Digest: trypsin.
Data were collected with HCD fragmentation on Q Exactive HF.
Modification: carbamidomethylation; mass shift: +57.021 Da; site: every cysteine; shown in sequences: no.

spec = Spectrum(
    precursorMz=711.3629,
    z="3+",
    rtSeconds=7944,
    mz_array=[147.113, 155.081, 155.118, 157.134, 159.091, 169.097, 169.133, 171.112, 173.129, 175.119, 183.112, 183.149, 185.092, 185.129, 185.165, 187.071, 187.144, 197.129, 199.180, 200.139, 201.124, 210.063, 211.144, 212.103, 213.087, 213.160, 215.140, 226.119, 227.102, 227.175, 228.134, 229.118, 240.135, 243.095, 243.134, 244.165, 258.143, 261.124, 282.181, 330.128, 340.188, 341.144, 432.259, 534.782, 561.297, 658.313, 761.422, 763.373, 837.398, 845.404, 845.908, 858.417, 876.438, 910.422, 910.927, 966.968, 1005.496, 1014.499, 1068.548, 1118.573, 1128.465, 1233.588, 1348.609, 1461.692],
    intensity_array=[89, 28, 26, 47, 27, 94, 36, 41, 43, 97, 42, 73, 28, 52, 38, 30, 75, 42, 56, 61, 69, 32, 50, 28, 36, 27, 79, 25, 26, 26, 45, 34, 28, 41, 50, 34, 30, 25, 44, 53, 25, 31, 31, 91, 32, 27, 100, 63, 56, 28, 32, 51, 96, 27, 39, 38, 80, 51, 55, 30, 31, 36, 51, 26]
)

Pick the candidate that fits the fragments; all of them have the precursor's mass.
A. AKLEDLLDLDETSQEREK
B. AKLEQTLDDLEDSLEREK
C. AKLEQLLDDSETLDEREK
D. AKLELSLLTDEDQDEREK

Answer: B (AKLEQTLDDLEDSLEREK). In terms of matched b and y ions, the counts are 7 for A, 15 for B, 7 for C and 7 for D.

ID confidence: confident
Peaks accounted for: y1+ at 147.113; b2-NH3+ at 183.112; b2+ at 200.139; y2-H2O+ at 258.143; y3+ at 432.259; y4+ at 561.297; y6+ at 761.422; y14-NH3++ at 837.398; y14++ at 845.908; y7-H2O+ at 858.417; y7+ at 876.438; y15++ at 910.422; y15++ M+1 at 910.927; y16++ at 966.968; y8+ at 1005.496; b9+ at 1014.499; y9+ at 1118.573; y10+ at 1233.588; y11+ at 1348.609; y12+ at 1461.692